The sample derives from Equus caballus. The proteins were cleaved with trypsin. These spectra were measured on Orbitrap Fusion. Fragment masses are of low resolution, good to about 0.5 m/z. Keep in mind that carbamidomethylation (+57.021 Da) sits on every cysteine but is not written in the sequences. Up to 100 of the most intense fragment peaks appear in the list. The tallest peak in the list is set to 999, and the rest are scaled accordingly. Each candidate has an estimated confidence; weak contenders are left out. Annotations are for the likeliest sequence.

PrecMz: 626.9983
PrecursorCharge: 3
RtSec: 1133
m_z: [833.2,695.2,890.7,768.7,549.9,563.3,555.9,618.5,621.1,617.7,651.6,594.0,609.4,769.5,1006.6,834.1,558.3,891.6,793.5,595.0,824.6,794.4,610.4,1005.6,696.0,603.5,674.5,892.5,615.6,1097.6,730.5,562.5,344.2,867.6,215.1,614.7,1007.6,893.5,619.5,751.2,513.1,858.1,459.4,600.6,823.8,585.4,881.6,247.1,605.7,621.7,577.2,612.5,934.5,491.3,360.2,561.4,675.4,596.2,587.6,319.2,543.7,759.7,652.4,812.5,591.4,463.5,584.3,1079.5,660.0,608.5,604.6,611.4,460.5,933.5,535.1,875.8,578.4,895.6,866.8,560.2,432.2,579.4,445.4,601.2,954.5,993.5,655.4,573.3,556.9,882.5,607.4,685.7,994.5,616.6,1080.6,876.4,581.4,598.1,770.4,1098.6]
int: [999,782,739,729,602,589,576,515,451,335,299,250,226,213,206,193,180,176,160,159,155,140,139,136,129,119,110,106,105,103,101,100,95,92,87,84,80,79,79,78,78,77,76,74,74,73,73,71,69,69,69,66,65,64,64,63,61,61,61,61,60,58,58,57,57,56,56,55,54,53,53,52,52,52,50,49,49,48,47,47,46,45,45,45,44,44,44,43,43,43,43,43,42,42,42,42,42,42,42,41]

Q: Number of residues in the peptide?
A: The peptide has 17 residues.

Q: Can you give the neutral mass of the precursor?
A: Result 1877.973 Da; calc: (m/z − 1.00728) × 3.

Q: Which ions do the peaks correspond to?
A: y4 432.2, y5 +E 561.4, y6 +L 674.5, y12++ 651.6, y13++ +S 695.2, y14++ +F 768.7, y15++ +E 833.2, y15+++ 555.9, y16++ +D 890.7, b2 +VD 215.1, b4 +EF 491.3, b11++ 603.5, b3 or y3-NH3 344.2, y16+++ or b11-H2O++ 594.0, precursor-H2O+++ 621.1, y6 13C 675.4

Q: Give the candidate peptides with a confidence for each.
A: VDEFSGANKEKLEATIK, very strong

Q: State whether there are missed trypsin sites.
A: Missed cleavages: 2; C-terminal to K9 and K11.